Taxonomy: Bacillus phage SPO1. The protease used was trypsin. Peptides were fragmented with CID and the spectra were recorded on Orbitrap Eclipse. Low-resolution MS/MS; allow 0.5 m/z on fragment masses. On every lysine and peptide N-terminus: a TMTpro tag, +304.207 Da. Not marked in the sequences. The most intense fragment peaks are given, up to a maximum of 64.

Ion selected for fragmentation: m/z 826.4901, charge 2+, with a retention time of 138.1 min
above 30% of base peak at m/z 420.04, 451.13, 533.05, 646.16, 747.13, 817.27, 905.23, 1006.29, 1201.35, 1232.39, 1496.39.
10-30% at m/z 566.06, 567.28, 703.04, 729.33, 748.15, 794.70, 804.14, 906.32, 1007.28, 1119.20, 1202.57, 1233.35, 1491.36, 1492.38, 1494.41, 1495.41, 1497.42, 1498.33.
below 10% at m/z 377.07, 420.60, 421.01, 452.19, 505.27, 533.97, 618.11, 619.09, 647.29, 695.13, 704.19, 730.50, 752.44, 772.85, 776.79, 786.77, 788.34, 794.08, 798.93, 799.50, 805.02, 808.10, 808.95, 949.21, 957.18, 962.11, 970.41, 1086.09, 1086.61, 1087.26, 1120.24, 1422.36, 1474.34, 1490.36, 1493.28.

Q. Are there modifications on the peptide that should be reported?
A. Nope.

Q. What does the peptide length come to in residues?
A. Length: 9 residues.

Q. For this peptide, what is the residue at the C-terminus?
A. Lysine, symbol K.

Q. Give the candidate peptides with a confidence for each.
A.
1. DLITPLEDK - confident

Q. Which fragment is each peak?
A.
b1 420.04
y1 451.13
y1 iso1 452.19
b2 533.05
b2 iso1 533.97
y2 566.06
a3 618.11
b3 646.16
b3 iso1 647.29
y3 695.13
b4 747.13
b4 iso1 748.15
y4 808.10
parent-H2O^2 817.27
y5 905.23
y5 iso1 906.32
b6 957.18
y6 1006.29
y6 iso1 1007.28
b8 1201.35
y8 1232.39
y8 iso1 1233.35

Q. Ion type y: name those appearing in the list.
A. y1, y2, y3, y4, y5, y6 and y8.

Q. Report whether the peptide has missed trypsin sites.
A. None present.

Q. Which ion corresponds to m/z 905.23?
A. The peak at m/z 905.23 is y5: the last 5 residues (PLEDK), charge 1+.

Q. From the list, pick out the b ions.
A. b1, b2, b3, b4, b6 and b8.